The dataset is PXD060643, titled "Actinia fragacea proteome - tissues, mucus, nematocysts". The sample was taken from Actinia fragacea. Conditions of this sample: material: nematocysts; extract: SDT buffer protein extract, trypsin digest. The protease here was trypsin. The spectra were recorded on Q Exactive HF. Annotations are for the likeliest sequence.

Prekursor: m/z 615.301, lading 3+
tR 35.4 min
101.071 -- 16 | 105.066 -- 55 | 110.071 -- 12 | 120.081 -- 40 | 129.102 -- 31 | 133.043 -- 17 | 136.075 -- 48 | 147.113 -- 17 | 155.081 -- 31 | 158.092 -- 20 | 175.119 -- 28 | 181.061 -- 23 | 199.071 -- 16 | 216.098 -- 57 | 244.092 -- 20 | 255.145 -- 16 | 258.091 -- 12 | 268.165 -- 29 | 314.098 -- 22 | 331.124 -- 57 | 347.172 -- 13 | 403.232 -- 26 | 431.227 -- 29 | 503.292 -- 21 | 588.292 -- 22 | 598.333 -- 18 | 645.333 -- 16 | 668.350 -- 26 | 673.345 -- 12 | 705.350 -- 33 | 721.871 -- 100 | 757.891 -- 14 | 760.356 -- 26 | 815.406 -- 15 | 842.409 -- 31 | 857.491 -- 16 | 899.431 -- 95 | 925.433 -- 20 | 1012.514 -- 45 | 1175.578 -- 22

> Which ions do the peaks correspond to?
175.119	y1
503.292	y4
705.350	y6
842.409	y7
899.431	y8
1012.514	y9
1175.578	y10
588.292	y10++
673.345	y12++
721.871	y13++
216.098	b2
331.124	b3
158.092	y1-NH3
199.071	b2-NH3
314.098	b3-NH3
155.081	internal PG
244.092	internal QD
268.165	internal PGL
431.227	internal PGLY
101.071	imm. Q
110.071	imm. H
136.075	imm. Y

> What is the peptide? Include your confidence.
SQDAPGLYIGHSDVTQR (prob. 0.99)

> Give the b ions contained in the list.
b2 and b3.